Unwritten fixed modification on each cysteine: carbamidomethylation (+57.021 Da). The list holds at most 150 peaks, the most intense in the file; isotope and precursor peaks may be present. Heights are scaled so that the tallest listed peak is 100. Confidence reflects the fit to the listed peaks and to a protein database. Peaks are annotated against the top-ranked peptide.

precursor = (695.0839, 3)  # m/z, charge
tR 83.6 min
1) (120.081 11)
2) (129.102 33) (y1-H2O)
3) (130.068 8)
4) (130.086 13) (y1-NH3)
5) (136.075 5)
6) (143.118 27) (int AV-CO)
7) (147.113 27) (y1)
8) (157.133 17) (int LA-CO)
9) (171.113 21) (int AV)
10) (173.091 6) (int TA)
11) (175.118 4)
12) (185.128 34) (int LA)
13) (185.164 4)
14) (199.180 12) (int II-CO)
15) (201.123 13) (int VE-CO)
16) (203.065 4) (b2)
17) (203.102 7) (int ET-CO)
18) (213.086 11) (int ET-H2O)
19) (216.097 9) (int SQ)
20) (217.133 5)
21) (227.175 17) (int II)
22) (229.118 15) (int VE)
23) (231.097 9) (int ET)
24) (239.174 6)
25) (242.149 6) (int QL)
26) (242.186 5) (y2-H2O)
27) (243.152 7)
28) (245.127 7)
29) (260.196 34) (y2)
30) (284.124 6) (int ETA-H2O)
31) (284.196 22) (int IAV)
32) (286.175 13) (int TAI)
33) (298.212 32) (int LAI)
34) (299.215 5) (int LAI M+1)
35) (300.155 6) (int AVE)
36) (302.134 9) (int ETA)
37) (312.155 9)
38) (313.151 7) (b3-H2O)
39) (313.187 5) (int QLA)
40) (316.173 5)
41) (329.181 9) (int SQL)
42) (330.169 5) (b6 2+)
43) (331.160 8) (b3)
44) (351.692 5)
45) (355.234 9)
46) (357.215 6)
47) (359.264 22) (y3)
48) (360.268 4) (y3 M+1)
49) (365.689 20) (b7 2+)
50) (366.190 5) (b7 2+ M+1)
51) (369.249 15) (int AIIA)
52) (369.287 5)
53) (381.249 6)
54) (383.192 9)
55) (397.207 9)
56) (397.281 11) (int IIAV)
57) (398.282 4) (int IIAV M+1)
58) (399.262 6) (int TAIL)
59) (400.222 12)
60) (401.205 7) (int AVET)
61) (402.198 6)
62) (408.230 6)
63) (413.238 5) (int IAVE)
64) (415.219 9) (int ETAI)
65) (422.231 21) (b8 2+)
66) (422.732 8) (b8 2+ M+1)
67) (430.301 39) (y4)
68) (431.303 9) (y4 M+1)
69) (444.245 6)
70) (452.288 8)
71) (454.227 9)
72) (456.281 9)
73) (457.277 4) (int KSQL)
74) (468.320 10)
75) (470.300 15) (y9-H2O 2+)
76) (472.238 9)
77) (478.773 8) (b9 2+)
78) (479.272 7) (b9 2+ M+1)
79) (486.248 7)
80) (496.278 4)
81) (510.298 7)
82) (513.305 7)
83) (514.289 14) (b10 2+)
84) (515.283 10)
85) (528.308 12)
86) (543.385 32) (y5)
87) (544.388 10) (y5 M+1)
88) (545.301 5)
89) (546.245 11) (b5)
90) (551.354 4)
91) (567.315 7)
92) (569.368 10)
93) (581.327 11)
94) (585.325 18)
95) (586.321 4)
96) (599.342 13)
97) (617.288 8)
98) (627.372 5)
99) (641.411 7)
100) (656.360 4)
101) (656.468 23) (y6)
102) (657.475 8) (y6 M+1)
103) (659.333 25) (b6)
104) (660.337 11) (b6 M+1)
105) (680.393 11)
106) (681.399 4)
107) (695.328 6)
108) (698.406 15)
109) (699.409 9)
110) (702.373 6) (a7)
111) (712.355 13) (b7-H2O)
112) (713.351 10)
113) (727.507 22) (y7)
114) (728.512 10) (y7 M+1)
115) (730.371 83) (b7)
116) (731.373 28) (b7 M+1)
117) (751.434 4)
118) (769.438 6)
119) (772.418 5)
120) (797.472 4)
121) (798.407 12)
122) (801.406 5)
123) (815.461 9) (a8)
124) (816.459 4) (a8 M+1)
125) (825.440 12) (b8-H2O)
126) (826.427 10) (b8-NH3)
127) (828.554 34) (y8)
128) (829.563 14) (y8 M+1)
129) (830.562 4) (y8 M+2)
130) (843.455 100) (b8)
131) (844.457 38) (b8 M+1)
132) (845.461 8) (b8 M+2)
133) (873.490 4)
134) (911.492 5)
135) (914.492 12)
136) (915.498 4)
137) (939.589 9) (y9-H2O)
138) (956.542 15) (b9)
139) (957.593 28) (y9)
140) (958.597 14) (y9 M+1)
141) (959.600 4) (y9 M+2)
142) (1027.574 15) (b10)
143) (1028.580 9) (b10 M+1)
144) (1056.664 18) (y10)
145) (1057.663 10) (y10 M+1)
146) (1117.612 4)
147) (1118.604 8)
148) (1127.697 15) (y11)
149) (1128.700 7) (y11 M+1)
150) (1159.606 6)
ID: SDKSQLAIIAVETAILAVLK - very high, 99%
PTMs: none
Chemical formula: C94H167N23O29
Intensity explained: 74%
Bonds covered: 17 of 19
Taxon: Treponema denticola
Neutral mass: 2082.230 Da

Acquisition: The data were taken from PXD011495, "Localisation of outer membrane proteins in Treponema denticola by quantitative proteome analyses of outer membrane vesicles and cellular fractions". Species: Treponema denticola ATCC 35405. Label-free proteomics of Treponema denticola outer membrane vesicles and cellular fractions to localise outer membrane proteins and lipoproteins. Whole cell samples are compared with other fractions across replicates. Proteins were cut into peptides with trypsin. Tandem mass spectra were obtained on Q Exactive.